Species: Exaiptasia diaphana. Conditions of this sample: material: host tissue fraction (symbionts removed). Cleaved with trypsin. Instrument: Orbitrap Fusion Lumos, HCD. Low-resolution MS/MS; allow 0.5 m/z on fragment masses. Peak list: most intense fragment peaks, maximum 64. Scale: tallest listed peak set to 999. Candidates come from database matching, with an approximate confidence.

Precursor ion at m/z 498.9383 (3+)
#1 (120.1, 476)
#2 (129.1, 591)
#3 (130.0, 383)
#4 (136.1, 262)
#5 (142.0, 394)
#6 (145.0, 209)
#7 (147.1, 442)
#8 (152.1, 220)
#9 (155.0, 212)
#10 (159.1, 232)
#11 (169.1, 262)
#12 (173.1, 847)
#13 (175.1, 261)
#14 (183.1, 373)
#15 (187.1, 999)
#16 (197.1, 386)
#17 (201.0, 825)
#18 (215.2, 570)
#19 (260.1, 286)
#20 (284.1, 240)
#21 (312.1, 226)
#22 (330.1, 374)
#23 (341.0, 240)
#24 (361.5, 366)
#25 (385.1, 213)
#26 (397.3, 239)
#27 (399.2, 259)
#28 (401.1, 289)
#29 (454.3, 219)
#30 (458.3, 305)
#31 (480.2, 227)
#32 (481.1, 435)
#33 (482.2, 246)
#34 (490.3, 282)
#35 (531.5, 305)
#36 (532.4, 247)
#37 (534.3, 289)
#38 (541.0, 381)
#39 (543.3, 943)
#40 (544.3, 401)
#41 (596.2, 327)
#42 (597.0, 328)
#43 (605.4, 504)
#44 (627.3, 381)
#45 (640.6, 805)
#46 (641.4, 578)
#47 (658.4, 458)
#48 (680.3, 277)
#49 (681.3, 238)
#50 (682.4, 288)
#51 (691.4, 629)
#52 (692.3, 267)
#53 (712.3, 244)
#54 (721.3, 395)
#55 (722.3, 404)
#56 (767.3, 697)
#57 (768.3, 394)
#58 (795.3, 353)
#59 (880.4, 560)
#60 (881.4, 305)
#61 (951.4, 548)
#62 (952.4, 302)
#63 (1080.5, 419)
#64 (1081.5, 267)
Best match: LTAEEALSHPWLK
ID confidence: 0.99
PTMs: none | Elemental formula: C69H107N17O20 | Monoisotopic mass: 1493.7878 Da | Error: +3.5 ppm | Matched intensity: 37% | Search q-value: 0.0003
Labelled peaks:
y1	147.1
imm W	159.1
a2	187.1
y2	260.1
b8-18^2	399.2
y9^2	541.0
y4	543.3
y10^2	605.4
y11^2	640.6
y5	680.3
y12-18^2	682.4
y12^2	691.4
y6	767.3
y6 iso1	768.3
y7	880.4
y7 iso1	881.4
y8	951.4
y9	1080.5
y9 iso1	1081.5